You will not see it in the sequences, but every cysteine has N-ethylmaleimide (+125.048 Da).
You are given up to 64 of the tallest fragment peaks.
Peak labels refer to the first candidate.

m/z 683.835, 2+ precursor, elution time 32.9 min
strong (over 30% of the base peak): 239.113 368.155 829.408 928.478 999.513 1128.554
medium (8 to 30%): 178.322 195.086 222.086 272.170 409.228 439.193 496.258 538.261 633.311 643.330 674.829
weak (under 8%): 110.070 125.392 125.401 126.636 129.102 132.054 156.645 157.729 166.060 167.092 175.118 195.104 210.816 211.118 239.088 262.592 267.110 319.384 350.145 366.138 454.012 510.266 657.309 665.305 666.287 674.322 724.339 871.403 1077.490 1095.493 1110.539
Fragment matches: 110.07: imm(H); 175.12: y1; 211.12: a2; 239.11: b2; 267.11: internal HE; 272.17: y2; 350.15: b3-H2O; 368.16: b3; 409.23: y3; 439.19: b4; 496.26: y4; 510.27: a5; 538.26: b5; 633.31: y10++; 643.33: y5; 674.83: parent-H2O++; 724.34: b6; 829.41: y6; 871.40: b7; 928.48: y7; 999.51: y8; 1077.49: b9-H2O; 1095.49: b9; 1110.54: y9-H2O; 1128.55: y9
Possible sequences:
  THEAVWFSHPR: 99%
Formula: C63H87N19O16
Theoretical neutral mass: 1365.6578 Da
Cleavages seen: 10 of 10
Neutral mass: 1365.655 Da

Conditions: Species in the dataset: Yarrowia lipolytica and Rhodotorula toruloides. Recorded for this sample: strain: IFO0880; material: cells; method: label-free data-dependent acquisition, Orbitrap Fusion Lumos. Enzymatic digestion was performed using trypsin. The experiment used HCD for fragmentation.